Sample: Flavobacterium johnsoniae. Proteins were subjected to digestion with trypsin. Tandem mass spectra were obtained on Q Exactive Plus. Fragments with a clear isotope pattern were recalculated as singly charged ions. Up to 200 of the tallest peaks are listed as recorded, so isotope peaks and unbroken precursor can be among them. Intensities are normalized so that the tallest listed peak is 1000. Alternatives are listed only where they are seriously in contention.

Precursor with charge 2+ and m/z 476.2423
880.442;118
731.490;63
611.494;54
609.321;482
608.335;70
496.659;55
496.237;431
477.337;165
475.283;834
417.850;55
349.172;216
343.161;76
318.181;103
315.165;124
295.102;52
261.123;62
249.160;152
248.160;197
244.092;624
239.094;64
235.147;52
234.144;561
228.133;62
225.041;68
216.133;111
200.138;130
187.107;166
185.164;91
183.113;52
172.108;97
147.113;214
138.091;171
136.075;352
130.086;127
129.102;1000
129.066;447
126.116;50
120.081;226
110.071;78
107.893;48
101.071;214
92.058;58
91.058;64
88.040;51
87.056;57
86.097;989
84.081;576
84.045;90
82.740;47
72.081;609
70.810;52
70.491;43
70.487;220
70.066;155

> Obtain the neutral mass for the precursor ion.
Result 950.470 Da; calc: (m/z − 1.00728) × 2.

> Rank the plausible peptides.
AGDVIFDSK [very strong, 99%]

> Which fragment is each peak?
147.11  y1
234.14  y2
349.17  y3
496.24  y4
609.32  y5
880.44  y8
129.07  b2
244.09  b3
343.16  b4
129.10  y1-H2O
130.09  y1-NH3
216.13  y2-H2O
101.07  a2
315.17  a4
72.08  immonium V
84.08  immonium K-NH3
86.10  immonium L/I
88.04  immonium D
120.08  immonium F
235.15  y2 M+1